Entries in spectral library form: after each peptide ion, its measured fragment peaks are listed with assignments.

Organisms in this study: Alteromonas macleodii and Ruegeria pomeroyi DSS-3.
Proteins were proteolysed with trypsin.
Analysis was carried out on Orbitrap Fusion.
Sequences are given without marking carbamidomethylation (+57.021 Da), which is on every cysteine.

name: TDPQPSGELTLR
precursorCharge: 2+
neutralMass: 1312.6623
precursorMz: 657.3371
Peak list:
pic 171.076 / 3
pic 173.128 / 2
pic 175.119 / 6 <y1>
pic 185.091 / 2 <int. PS>
pic 189.087 / 2 <a2>
pic 198.123 / 12 <int. PQ-CO>
pic 217.081 / 3 <b2>
pic 226.118 / 49 <int. PQ>
pic 262.085 / 2
pic 288.203 / 1 <y2>
pic 296.124 / 1 <b3-H2O>
pic 314.133 / 1 <b3>
pic 331.161 / 2
pic 341.145 / 1 <int. DPQ>
pic 371.155 / 1 <int. PSGE>
pic 389.251 / 2 <y3>
pic 424.182 / 1 <b4-H2O>
pic 436.745 / 6 <y8++>
pic 442.193 / 3 <b4>
pic 491.768 / 4 <y9-H2O++>
pic 502.332 / 4 <y4>
pic 540.787 / 5 <y10-NH3++>
pic 549.300 / 5 <y10++>
pic 567.276 / 1
pic 688.398 / 3 <y6>
pic 775.430 / 5 <y7>
pic 854.472 / 3 <y8-H2O>
pic 855.462 / 3 <y8-NH3>
pic 872.482 / 100 <y8>
pic 877.420 / 3
pic 983.517 / 4 <y9-NH3>
pic 1000.534 / 3 <y9>
pic 1051.489 / 2
pic 1097.593 / 5 <y10>
How sure: 99%